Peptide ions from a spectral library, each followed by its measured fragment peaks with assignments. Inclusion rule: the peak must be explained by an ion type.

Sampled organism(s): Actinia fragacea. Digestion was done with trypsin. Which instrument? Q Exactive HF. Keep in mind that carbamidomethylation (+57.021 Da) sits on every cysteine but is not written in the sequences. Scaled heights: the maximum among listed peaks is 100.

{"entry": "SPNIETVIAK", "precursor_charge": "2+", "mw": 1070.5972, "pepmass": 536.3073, "peakList": [[102.0550,14,"immonium E"],[129.1019,77,"y1-H2O+"],[130.0860,32,"y1-NH3+"],[147.1124,75,"y1+"],[157.0966,100,"a2+"],[157.1333,24,"IA-CO internal"],[185.0915,63,"b2+"],[185.1274,25,"IA internal"],[200.1388,40,"y2-H2O+"],[201.1228,22,"y2-NH3+"],[212.1020,36,"PN internal"],[215.1382,18,"IE-CO internal"],[218.1493,58,"y2+"],[228.1336,19,"NI internal"],[243.1331,22,"IE internal"],[282.1075,15,"b3-NH3+"],[299.1342,31,"b3+"],[331.2331,33,"y3+"],[430.3007,16,"y4+"],[443.2493,26,"IETV internal"],[484.2743,16,"y9-NH3++"],[492.7878,71,"y9++"],[531.3471,38,"y5+"],[642.3798,16,"y6-H2O+"],[660.3909,96,"y6+"],[723.3618,13,"b7-H2O+"],[773.4744,52,"y7+"],[887.5175,85,"y8+"]]}
Confidence in the match: 99%

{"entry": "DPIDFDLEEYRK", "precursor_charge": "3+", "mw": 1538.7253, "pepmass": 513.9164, "peakList": [[102.0551,48,"immonium E"],[120.0807,97,"immonium F"],[129.1020,58,"y1-H2O+"],[130.0860,16,"y1-NH3+"],[136.0755,26,"immonium Y"],[147.1124,33,"y1+"],[185.0916,100,"a2+"],[213.0865,54,"b2+"],[326.1704,27,"b3+"],[378.1285,45,"DFD internal"],[419.2253,34,"y6++"],[466.2760,47,"y3+"],[475.5721,14,"y11+++"],[476.7394,17,"y7++"],[550.2721,33,"y8++"],[588.2640,31,"b5+"],[595.3187,81,"y4+"],[607.7861,49,"y9++"],[664.3279,17,"y10++"],[664.8309,18,"y10++ iso1"],[706.3500,18,"y5-H2O+"],[724.3604,92,"y5+"],[837.4436,50,"y6+"],[952.4711,52,"y7+"],[1099.5339,22,"y8+"],[1214.5680,21,"y9+"]]}
Confidence in the match: 99%

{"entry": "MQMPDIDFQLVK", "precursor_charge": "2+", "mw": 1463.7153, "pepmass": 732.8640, "peakList": [[104.0526,50,"immonium M"],[120.0803,10,"immonium F"],[147.1120,12,"y1+"],[232.1101,10,"a2+"],[243.0783,17,"b2-NH3+"],[260.1049,100,"b2+"],[326.1697,6,"PDI internal"],[341.2179,7,"QLV internal"],[391.1454,8,"b3+"],[441.1953,7,"PDID internal"],[537.7924,15,"y9++"],[603.3066,6,"y10++"],[634.3859,6,"y5+"],[716.3177,12,"PDIDFQ internal"],[749.4095,10,"y6+"],[977.5222,9,"y8+"],[1074.5780,49,"y9+"],[1205.6150,20,"y10+"]]}
Confidence in the match: 99%

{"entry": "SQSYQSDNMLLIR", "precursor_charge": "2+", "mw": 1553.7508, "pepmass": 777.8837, "peakList": [[101.0712,13,"immonium Q"],[136.0754,33,"immonium Y"],[175.1186,31,"y1+"],[188.1027,8,"a2+"],[198.0869,7,"b2-H2O+"],[199.0710,18,"b2-NH3+"],[216.0974,98,"b2+"],[223.1070,20,"SY-CO internal"],[251.1021,9,"SY internal"],[285.1187,35,"b3-H2O+"],[286.1027,9,"b3-NH3+"],[288.2025,16,"y2+"],[292.1284,6,"YQ internal"],[303.1293,38,"b3+"],[317.1090,6,"SDN internal"],[379.1596,6,"QSY internal"],[401.2862,28,"y3+"],[448.1816,10,"b4-H2O+"],[514.3687,14,"y4+"],[536.2831,10,"y9-H2O++"],[645.4092,8,"y5+"],[725.3594,7,"y12-H2O++"],[759.4529,35,"y6+"],[874.4793,41,"y7+"],[961.5109,100,"y8+"],[1071.5571,9,"y9-H2O+"],[1072.5442,17,"y9-NH3+"],[1089.5687,73,"y9+"],[1252.6324,42,"y10+"],[1321.6493,6,"y11-H2O+"],[1322.6432,11,"y11-NH3+"],[1339.6664,99,"y11+"]]}
Confidence in the match: 99%

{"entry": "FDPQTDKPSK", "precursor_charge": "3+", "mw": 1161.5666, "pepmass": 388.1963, "peakList": [[101.0708,8,"immonium Q"],[120.0804,100,"immonium F"],[129.1018,36,"y1-H2O+"],[130.0858,10,"y1-NH3+"],[147.1122,19,"y1+"],[157.0964,5,"y3-H2O++"],[230.1497,4,"y4++"],[234.1438,6,"y2+"],[235.1065,19,"a2+"],[263.1018,8,"b2+"],[300.8288,4,"y8+++"],[313.1851,4,"y3-H2O+"],[331.1958,12,"y3+"],[450.7409,23,"y8++"],[675.3618,16,"y6+"],[785.4102,5,"y7-H2O+"],[786.4025,7,"y7-NH3+"],[803.4172,5,"y7+"]]}
Confidence in the match: 99%